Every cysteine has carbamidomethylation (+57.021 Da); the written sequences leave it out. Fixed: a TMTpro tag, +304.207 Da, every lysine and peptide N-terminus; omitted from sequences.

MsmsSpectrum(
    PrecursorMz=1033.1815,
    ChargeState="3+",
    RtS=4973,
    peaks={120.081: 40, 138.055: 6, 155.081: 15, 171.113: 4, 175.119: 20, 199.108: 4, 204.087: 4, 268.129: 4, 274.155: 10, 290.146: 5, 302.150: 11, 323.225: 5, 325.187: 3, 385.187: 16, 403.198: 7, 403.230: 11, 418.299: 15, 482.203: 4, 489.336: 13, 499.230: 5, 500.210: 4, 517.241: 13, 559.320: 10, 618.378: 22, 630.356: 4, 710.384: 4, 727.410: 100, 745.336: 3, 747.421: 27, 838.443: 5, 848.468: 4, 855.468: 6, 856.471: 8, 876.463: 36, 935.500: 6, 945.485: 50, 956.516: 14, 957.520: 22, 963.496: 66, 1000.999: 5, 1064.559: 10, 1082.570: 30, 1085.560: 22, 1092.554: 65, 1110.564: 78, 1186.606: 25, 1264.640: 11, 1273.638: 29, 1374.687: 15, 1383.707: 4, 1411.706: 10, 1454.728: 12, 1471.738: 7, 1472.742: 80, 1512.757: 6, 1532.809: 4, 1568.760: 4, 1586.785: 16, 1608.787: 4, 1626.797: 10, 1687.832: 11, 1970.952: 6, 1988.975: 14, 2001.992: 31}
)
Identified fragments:
imm(F): 120.081
internal PG: 155.081
internal PT-CO: 171.113
y1: 175.119
internal PT: 199.108
y2: 290.146
internal FPG: 302.150
internal PAGV: 325.187
internal PGFT: 403.198
y3: 403.230
b1: 418.299
b2: 489.336
internal PGFTN: 517.241
y5: 559.320
b3: 618.378
y6: 630.356
y7-NH3: 710.384
y7: 727.410
b4: 747.421
y8-NH3: 838.443
a5: 848.468
y8: 855.468
b5: 876.463
a6: 935.500
b6-H2O: 945.485
y9: 956.516
b6: 963.496
a7: 1082.570
y10: 1085.560
b7-H2O: 1092.554
b7: 1110.564
y11: 1186.606
b9: 1264.640
y12: 1273.638
y13: 1374.687
a10: 1383.707
b10: 1411.706
y14: 1471.738
b11: 1512.757
y15-NH3: 1568.760
b12-H2O: 1608.787
b12: 1626.797
y19-NH3: 1970.952
Proposed peptide: LAEEESFPGFTNPTSTETQPAGVIDR, near certain
Mods: only the fixed ones
Formula: C129[13C]7H210N32[15N]2O48
Calculated monoisotopic mass: 3096.5212 Da
Error: +0.5 ppm
Explained intensity: 75%
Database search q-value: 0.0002
Stretches of unproven order: P8-G9, G22-V23

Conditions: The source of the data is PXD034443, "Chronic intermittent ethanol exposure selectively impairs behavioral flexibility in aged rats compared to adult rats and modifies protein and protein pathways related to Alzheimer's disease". The analysed material came from Rattus norvegicus. The sample: material: hippocampus; time: aged (70 weeks old at start); tmt mix: ethanol gavage and water gavage rats; fraction: 14. The proteins were cleaved with trypsin. Instrument = Q Exactive HF.